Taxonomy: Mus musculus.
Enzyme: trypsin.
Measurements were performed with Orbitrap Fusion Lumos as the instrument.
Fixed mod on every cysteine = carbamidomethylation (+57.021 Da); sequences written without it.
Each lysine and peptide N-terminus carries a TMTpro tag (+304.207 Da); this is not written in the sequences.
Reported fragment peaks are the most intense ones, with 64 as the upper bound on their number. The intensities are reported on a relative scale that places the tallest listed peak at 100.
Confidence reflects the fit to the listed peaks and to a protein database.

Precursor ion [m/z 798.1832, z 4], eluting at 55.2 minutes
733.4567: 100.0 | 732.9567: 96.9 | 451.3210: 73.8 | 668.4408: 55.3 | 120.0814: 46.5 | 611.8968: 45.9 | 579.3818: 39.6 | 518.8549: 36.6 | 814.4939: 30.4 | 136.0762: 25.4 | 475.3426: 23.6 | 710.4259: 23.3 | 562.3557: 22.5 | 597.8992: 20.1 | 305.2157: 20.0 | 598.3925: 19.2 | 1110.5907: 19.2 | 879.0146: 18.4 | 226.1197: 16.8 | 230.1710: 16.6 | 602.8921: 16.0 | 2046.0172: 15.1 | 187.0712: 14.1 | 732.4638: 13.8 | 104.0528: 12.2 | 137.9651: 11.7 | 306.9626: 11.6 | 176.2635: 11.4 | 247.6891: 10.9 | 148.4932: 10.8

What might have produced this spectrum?
KIVSWLEYESSFSGEEMQK, probability 99%

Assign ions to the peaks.
immonium M: 104.0528
immonium F: 120.0814
immonium Y: 136.0762
int GE: 187.0712
intact tag: 305.2157
y1: 451.3210
b3 2+: 475.3426
b4 2+: 518.8549
y2-NH3: 562.3557
y2: 579.3818
b5-H2O 2+: 602.8921
b5 2+: 611.8968
b6 2+: 668.4408
y3: 710.4259
b7 2+: 732.9567
b7 2+ 13C: 733.4567
b8 2+: 814.4939
b9 2+: 879.0146

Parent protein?
Peptidyl-prolyl cis-trans isomerase FKBP4 (Fkbp4, P30416), residues 295 to 313.